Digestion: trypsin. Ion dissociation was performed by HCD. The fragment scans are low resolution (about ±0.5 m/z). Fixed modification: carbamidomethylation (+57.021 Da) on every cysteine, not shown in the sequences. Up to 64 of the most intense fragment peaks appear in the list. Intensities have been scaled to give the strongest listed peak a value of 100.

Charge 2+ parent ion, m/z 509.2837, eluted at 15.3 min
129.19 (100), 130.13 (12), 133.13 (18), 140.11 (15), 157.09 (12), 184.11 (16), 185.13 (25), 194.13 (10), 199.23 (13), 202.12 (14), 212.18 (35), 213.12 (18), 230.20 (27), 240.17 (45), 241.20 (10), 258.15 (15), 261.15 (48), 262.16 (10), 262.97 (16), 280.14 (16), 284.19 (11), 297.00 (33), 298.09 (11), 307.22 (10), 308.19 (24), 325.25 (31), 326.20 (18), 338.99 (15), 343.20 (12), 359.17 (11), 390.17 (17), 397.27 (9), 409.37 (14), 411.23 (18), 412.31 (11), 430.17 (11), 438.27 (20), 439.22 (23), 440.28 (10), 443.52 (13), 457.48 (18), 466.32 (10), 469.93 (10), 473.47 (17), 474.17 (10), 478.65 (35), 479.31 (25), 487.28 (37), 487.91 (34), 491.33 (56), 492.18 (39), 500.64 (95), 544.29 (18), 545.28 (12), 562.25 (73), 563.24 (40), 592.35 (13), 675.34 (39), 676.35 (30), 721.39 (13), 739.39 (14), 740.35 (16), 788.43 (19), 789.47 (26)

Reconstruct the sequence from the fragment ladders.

The precursor has m/z 509.2837 and charge 2+, which gives a neutral mass of 1016.553 Da.

y series, read from the C-terminus, beginning at water plus a proton (19.018):
y1 133.13: +114.11 = N
y2 261.15: +128.02 = K/Q
y3 390.17: +129.02 = E
y4 491.33: +101.16 = T
y5 562.25: +70.92 = A
y6 675.34: +113.09 = L/I
y7 788.43: +113.09 = L/I
Last y ion to whole peptide (MH+): 229.13 = a gap (could be D + N, or K/Q + T, in either order)

b ions read from the N-terminal end; the starting point is a proton (1.007):
b2 230.20: +229.19 = a gap (could be D + N, or K/Q + T, in either order)
b3 343.20: +113.00 = L/I

Result: [229.19 Da]LLATE(K/Q)N, incomplete where a mass is shown. Read L as L or I.

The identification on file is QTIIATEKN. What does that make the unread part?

QT weighs 229.106, for the gap of 229.19.
Calculated mass 1016.550 Da; observed 1016.553 Da.

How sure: 0.99
Peaks accounted for:
mz,ion
500.64,precursor-H2O++
562.25,y5+
491.33,y4+
261.15,y2+
675.34,y6+
212.18,b2-H2O+
325.25,b3-H2O+
230.20,b2+
439.22,b4-NH3+
438.27,b4-H2O+
788.43,y7+
544.29,y5-H2O+
133.13,y1+
390.17,y3+
740.35,b7-NH3+
739.39,b7-H2O+
202.12,a2+
343.20,b3+
474.17,y4-NH3+